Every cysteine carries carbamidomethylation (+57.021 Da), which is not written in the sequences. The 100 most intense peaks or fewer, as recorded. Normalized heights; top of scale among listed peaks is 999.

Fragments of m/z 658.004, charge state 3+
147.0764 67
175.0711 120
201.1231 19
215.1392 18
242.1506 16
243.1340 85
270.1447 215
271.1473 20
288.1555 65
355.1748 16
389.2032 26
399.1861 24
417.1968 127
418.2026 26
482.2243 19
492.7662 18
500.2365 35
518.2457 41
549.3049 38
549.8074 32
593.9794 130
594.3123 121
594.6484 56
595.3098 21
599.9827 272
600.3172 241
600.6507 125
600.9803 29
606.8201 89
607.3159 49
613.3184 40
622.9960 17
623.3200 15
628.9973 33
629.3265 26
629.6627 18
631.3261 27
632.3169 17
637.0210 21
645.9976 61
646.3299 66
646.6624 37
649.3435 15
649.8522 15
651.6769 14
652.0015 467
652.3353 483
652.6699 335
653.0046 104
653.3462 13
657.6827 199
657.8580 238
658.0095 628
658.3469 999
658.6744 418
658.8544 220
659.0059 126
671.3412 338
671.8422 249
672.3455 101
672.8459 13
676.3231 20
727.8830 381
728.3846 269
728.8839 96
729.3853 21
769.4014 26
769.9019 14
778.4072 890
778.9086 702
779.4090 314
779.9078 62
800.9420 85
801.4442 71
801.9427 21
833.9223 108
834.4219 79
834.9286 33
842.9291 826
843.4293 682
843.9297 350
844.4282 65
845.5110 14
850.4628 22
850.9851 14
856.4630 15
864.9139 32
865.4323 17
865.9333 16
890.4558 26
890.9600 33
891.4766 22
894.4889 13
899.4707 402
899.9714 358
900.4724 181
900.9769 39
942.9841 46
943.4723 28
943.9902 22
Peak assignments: y8++ (492.7662) | y9++ (549.3049) | y10++ (606.8201) | y11++ (671.3412) | y12++ (727.8830) | y13++ (778.4072) | y14++ (842.9291) | y15++ (899.4707) | y15+++ (599.9827) | y16++ (942.9841) | y16+++ (628.9973) | b2 (175.0711) | b3 (288.1555) | b4 (417.1968) | b5 (518.2457) | b6 (631.3261) | y13-H2O++ (769.4014) | y14-H2O++ (833.9223) | y15-NH3++ (890.9600) | b3-H2O (270.1447) | b4-H2O (399.1861) | b5-H2O (500.2365) | b6-H2O (613.3184) | a2 (147.0764) | a4 (389.2032) | parent-H2O+++ (652.0015) | int. SL (201.1231) | int. TL (215.1392) | int. LE (243.1340) | b3-H2O M+1 (271.1473) | b4 M+1 (418.2026) | y9++ M+1 (549.8074) | y15+++ M+1 (600.3172) | y15+++ M+2 (600.6507) | y15+++ M+3 (600.9803) | y16+++ M+1 (629.3265) | y16+++ M+2 (629.6627) | parent-H2O+++ M+1 (652.3353) | parent-H2O+++ M+2 (652.6699) | parent-H2O+++ M+3 (653.0046) | y11++ M+1 (671.8422) | y11++ M+2 (672.3455) | y11++ M+3 (672.8459) | y12++ M+1 (728.3846) | y12++ M+2 (728.8839) | y12++ M+3 (729.3853) | y13-H2O++ M+1 (769.9019) | y13++ M+1 (778.9086) | y13++ M+2 (779.4090) | y13++ M+3 (779.9078) | y14-H2O++ M+1 (834.4219) | y14-H2O++ M+2 (834.9286) | y14++ M+1 (843.4293) | y14++ M+2 (843.9297) | y14++ M+3 (844.4282) | y15++ M+1 (899.9714) | y15++ M+2 (900.4724) | y15++ M+3 (900.9769)
Suggested sequence: SSLETLEDIEENAPLRR (very high)
Monoisotopic mass: 1970.9909 Da
Residues whose order the peaks leave open: E10-R17

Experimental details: Sample conditions: run type: standard. Which fragmentation method? HCD. The sample consists of synthetic peptides.